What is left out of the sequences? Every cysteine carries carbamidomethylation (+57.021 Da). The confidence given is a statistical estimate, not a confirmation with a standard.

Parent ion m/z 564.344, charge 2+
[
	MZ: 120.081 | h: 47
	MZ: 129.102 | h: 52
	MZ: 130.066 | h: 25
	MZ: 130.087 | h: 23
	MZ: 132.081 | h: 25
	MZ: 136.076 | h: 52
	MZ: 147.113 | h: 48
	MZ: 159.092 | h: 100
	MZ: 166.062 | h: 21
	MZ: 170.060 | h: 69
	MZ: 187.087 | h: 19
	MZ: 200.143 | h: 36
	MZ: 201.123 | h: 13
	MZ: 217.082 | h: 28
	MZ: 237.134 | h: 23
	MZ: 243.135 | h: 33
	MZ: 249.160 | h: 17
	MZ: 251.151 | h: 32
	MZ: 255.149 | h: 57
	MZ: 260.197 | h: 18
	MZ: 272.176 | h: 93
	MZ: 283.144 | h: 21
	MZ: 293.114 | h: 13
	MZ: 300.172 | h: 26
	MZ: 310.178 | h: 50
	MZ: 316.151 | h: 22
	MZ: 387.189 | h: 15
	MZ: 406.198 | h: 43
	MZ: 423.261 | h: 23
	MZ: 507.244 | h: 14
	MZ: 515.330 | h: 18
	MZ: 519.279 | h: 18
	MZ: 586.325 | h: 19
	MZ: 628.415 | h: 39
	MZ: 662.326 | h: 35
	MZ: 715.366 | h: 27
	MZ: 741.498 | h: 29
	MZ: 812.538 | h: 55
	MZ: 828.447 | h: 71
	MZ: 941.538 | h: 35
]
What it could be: {"TDVAILLNLR": "90%"}
Mods: none
Formula: C50H90N14O15
Intensity explained: 15%
Cleavages seen: 5 of 9
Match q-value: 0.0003
Measured neutral mass: 1126.673 Da
Residues whose order the peaks leave open: T1-D2, L7-R10
Peak identities: {"y7+": 812.538, "y5+": 628.415, "y6+": 741.498, "b2+": 217.082, "b3+": 316.151, "y4+": 515.330, "b4+": 387.189}
Apparently also in the isolation window: WLIEYIYK (2+, m/z 564.31): y1+ 147.113, b2+ 300.172, y2+ 310.178, y3+ 423.261, y4+ 586.325, y5+ 715.366, y6+ 828.447, y7+ 941.538

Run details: Sample conditions: organism: Plasmodium falciparum; strain: NF54; extract: streptavidin pull-down of biotinylated proteins; method: nanoLC-MS/MS Orbitrap Exploris 480 DDA positive mode. The protease used was trypsin. The fragments were produced by HCD.